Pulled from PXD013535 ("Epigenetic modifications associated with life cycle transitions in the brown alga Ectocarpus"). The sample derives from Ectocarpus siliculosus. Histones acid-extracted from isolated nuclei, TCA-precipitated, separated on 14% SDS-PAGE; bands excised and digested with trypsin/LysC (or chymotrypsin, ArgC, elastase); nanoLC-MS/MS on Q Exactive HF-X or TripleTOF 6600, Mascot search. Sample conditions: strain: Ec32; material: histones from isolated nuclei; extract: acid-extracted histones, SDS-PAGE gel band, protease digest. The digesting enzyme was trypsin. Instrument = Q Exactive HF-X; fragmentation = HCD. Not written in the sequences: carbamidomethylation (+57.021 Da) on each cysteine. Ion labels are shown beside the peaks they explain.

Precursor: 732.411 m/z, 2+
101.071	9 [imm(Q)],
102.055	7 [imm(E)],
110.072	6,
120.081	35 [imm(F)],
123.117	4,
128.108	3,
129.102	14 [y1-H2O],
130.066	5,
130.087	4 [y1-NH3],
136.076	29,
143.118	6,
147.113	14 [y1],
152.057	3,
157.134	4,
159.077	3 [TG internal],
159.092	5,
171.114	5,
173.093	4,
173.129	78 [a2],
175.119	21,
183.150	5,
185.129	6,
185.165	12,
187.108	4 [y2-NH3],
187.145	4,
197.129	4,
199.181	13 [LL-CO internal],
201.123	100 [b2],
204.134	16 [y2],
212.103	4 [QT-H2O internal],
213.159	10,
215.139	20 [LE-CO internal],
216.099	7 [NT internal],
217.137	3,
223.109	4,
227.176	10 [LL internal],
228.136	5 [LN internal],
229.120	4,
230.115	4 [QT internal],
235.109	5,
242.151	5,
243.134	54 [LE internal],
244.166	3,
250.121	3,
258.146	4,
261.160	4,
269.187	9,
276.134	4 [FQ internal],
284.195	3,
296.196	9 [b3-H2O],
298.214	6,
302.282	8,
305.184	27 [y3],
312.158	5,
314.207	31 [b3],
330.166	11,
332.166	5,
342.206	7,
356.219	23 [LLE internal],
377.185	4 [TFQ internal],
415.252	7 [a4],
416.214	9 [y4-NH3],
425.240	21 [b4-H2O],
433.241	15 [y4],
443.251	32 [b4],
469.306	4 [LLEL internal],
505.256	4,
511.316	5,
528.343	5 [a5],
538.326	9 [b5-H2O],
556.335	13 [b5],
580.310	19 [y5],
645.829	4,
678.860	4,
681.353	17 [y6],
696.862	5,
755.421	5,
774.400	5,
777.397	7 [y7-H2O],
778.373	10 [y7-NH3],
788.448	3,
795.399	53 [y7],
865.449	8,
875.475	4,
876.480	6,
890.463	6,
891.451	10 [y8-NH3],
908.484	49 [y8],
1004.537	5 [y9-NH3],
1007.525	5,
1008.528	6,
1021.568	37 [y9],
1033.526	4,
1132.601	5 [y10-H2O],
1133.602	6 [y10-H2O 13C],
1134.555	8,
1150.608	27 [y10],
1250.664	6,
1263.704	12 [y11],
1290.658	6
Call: SLLELLNTFQTGK, firm, 99%
Mods: none
Monoisotopic mass: 1462.8031 Da
Share of listed intensity explained: 73%
Bonds covered: 11 of 12
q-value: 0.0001
Species: Ectocarpus siliculosus